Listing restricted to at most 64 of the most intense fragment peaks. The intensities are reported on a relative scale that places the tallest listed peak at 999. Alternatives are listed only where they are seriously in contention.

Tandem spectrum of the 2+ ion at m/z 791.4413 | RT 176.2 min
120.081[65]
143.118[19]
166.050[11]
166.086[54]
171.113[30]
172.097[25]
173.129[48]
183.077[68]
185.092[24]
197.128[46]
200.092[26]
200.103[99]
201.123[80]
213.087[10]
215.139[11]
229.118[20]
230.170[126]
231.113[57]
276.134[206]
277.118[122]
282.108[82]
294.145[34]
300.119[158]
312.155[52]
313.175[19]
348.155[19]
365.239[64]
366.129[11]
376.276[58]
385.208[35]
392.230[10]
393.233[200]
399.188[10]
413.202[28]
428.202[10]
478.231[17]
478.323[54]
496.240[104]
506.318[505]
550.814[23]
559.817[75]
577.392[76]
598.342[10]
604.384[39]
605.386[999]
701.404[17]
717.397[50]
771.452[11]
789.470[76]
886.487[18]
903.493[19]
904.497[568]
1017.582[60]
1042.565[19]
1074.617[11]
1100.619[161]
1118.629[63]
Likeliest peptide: [TMT6plex]-YLVPSDITVAQF (confidence 99%)
Modifications: a TMT 6/10/11-plex tag on the N-terminus
Chemical formula: C72[13C]4H117N14[15N]O21
Precursor error: +1.7 ppm
Intensity explained: 84%
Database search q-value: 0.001
Measured neutral mass: 1580.868 Da
Cleavage: one end was not made by the enzyme
Order not fixed by the main ion series: P4-S5, V9-A10
Fragment assignments: 605.386 (b3), 904.497 (b6), 506.318 (b2), 276.134 (y2-H2O), 393.233 (b1), 1100.619 (b8-H2O), 300.119 (internal-PSD), 230.170 (tag ion), 277.118 (y2-NH3), 200.103 (internal-AQ), 282.108 (internal-PSD-H2O), 201.123 (internal-TV), 577.392 (a3), 789.470 (b5), 120.081 (immonium F), 365.239 (a1), 1118.629 (b8), 1017.582 (b7), 166.086 (y1), 478.323 (a2), 173.129 (internal-TV-CO), 197.128 (internal-VP), 294.145 (y2), 171.113 (internal-VA), 413.202 (internal-PSDI), 185.092 (internal-PS), 229.118 (internal-DI), 348.155 (y3-NH3), 143.118 (internal-VA-CO), 886.487 (b6-H2O), 215.139 (internal-IT), 399.188 (internal-VPSD)

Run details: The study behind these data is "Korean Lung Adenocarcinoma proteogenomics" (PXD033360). The sample was obtained from Homo sapiens. Proteins were subjected to digestion with trypsin. For these measurements the instrument was Q Exactive and fragmentation was done by HCD.